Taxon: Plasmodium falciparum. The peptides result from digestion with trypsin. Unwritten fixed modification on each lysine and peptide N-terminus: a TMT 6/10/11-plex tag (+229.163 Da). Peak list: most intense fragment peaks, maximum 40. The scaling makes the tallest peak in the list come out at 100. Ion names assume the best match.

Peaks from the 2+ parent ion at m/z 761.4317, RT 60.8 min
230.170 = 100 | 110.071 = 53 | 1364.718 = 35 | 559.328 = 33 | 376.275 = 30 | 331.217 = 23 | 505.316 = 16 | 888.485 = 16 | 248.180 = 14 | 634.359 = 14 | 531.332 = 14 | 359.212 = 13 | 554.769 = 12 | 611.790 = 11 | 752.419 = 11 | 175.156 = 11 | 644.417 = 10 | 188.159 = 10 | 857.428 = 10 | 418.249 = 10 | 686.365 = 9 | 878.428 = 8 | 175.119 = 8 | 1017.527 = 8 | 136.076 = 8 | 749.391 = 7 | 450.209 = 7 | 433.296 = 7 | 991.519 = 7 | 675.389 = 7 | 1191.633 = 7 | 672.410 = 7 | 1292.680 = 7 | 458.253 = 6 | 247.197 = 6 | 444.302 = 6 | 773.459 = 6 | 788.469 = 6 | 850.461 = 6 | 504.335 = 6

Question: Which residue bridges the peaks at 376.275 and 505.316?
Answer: The gap comes to 129.041. The residue that fits is glutamate (E), residue mass 129.043.

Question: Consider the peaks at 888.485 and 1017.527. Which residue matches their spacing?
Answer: Delta = 129.042; match: glutamine (Q) with deamidation (residue mass 129.043).

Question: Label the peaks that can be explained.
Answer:
ion	m/z
whole tag	230.170
y1+	376.275
b1+	331.217
y2+	505.316
b6+	888.485
y3+	634.359
b3+	531.332
parent-H2O++	752.419
b4+	644.417
b2+	418.249
y5+	878.428
b7+	1017.527
y4+	749.391
y6+	991.519
y8+	1191.633
b5+	773.459

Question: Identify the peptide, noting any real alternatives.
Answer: TSLLEDQ[Deamidated]EK
Posterior probability: 90%

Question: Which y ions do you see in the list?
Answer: y1, y2, y3, y4, y5, y6 and y8.

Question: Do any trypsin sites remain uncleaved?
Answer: Missed sites: 0.

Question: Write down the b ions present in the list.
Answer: b1, b2, b3, b4, b5, b6 and b7.

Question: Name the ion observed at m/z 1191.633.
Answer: m/z: 1191.633 | Ion: y8+ | Description: the last 8 residues (SLLEDQEK), charge 1+